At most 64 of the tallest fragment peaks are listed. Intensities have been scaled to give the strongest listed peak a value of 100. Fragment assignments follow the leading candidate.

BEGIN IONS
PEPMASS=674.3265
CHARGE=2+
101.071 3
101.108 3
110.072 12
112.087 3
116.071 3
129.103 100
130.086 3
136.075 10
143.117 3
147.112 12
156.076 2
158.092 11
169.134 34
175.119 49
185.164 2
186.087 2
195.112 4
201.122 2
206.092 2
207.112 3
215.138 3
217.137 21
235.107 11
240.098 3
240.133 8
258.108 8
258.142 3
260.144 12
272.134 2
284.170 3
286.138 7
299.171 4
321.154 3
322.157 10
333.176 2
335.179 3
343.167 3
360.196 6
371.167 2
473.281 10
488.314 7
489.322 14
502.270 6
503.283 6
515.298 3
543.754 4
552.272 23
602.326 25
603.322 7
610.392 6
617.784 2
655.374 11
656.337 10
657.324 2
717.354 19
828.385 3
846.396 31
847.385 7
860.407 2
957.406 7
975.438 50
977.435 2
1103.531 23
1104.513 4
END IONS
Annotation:
175.119 → y1
360.196 → y3
473.281 → y4
602.326 → y5
717.354 → y6
846.396 → y7
975.438 → y8
1103.531 → y9
552.272 → y9++
617.784 → y10++
502.270 → b4
158.092 → y1-NH3
272.134 → y2-NH3
828.385 → y7-H2O
543.754 → y9-NH3++
217.137 → a2
186.087 → AN internal
260.144 → MK internal
299.171 → LAN internal
101.108 → imm K
112.087 → imm R-NH3
Putative peptide: LMKEEDELANR (probable, 90%)
Modified residues: none; Monoisotopic mass: 1346.6500 Da; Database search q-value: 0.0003; Observed mass: 1346.638 Da; Stretches of unproven order: A9-N10

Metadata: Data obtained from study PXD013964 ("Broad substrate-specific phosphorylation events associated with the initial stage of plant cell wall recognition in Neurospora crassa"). The sample is from Neurospora crassa. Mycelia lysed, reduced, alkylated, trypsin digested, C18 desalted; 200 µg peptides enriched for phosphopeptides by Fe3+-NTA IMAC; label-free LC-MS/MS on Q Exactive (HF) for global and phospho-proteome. Recorded for this sample: strain: FGSC 2489; genotype: wild type; medium: Vogel's salts, pre-grown on 2% sucrose; treatment: D-galacturonic acid + L-rhamnose; dose: 1 mM each; time: 2 minute. The digest was prepared with trypsin.